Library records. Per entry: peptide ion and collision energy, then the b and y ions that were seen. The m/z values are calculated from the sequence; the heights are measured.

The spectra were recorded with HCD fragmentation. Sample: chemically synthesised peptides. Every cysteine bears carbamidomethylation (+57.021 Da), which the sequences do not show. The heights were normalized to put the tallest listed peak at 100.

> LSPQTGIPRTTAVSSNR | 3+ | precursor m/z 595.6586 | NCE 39
680.37 100 = y13^2; 744.40 58 = y14^2; 792.93 35 = y15^2; 629.85 34 = y12^2; 544.79 26 = y10^2; 175.12 20 = y1; 201.12 11 = b2; 835.43 9 = y8; 836.44 9 = y16^2; 463.23 8 = y4
562.29 5 = y5; 601.34 4 = y11^2; 633.33 4 = y6; 734.38 4 = y7; 289.16 2 = y2; 376.19 2 = y3; 527.28 2 = b5

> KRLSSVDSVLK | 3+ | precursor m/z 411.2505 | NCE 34
561.32 100 = y5; 260.20 94 = y2; 147.11 79 = y1; 446.30 43 = y4; 572.35 28 = b5; 873.48 21 = b8; 786.45 18 = b7; 359.27 16 = y3; 437.24 16 = b8^2; 393.73 15 = b7^2
660.39 14 = y6; 543.32 11 = b10^2; 671.42 11 = b6; 485.32 10 = b4; 286.68 8 = b5^2; 972.55 8 = b9; 243.16 6 = b4^2; 285.20 5 = b2; 747.42 5 = y7; 336.21 4 = b6^2
552.32 4 = y10^2; 398.29 3 = b3; 486.78 3 = b9^2; 199.65 2 = b3^2

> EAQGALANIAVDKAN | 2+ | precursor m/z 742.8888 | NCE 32
447.22 100 = y4; 617.33 79 = y6; 332.19 58 = y3; 915.49 51 = y9; 546.29 49 = y5; 329.15 38 = b3; 1156.63 38 = y12; 457.20 36 = b5; 844.45 34 = y8; 1028.57 34 = y10
201.09 20 = b2; 730.41 20 = y7; 386.17 17 = b4; 133.06 16 = y1; 204.10 14 = y2; 570.29 13 = b6; 641.33 11 = b7; 1099.61 11 = y11; 868.45 7 = b9; 755.37 5 = b8
642.85 3 = y13^2; 939.49 3 = b10; 1284.69 3 = y13

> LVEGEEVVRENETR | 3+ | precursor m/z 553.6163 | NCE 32
723.84 100 = y12^2; 659.32 28 = y11^2; 773.38 19 = y13^2; 213.16 10 = b2; 276.17 10 = y2; 566.29 5 = y9^2; 175.12 3 = y1; 501.77 3 = y8^2; 452.24 2 = y7^2; 519.25 2 = y4
630.81 2 = y10^2; 648.29 1 = y5

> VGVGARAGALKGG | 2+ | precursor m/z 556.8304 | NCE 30
852.51 100 = b10; 261.16 34 = y3; 519.31 30 = b12^2; 739.42 22 = b9; 507.30 21 = y12^2; 490.80 16 = b11^2; 857.50 15 = y10; 478.79 13 = y11^2; 157.10 7 = b2; 429.25 6 = y10^2
1013.59 5 = y12; 256.17 4 = b3; 374.24 4 = y4; 133.06 3 = y2; 540.33 3 = b6; 956.56 3 = y11; 980.60 3 = b11; 313.19 2 = b4; 370.21 2 = b9^2; 573.34 2 = y7
611.36 2 = b7; 729.44 2 = y8; 800.47 2 = y9; 384.22 1 = b5; 502.30 1 = y6

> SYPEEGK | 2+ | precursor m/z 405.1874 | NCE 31
559.27 100 = y5; 280.14 35 = y5^2; 333.18 22 = y3; 462.22 14 = y4; 204.13 12 = y2; 251.10 8 = b2; 147.11 5 = y1